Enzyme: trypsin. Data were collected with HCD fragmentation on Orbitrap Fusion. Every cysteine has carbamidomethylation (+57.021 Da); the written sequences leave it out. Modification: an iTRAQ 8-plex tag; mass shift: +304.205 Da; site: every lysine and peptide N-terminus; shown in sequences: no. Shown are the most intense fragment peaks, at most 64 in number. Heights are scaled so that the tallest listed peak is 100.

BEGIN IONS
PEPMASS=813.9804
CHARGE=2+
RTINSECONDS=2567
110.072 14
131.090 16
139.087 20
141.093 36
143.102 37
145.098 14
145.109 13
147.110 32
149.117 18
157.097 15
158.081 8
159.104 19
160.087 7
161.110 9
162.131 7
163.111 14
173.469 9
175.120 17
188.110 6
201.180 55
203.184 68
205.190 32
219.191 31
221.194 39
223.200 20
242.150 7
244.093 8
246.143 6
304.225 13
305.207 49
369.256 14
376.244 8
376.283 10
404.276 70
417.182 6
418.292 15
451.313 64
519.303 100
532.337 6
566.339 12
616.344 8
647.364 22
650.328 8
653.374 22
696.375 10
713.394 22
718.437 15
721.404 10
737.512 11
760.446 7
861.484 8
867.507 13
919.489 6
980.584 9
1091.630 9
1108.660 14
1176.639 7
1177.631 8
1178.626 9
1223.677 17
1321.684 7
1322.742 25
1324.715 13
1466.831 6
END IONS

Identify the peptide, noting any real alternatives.
VN[Deamidated]QITLSDK (0.99)

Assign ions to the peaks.
376.28: a1, 404.28: b1, 451.31: y1, 519.30: b2, 566.34: y2, 647.36: b3, 653.37: y3, 760.45: b4, 861.48: b5, 867.51: y5, 980.58: y6, 1091.63: y7-17, 1108.66: y7, 1176.64: b8, 1223.68: y8

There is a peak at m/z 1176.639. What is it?
That peak, m/z 1176.639, is b8: the first 8 residues (VNQITLSD), charge 1+.

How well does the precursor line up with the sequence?
By calculation the m/z is 813.9798, which means an error of +0.8 ppm.

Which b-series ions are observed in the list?
b1, b2, b3, b4, b5 and b8.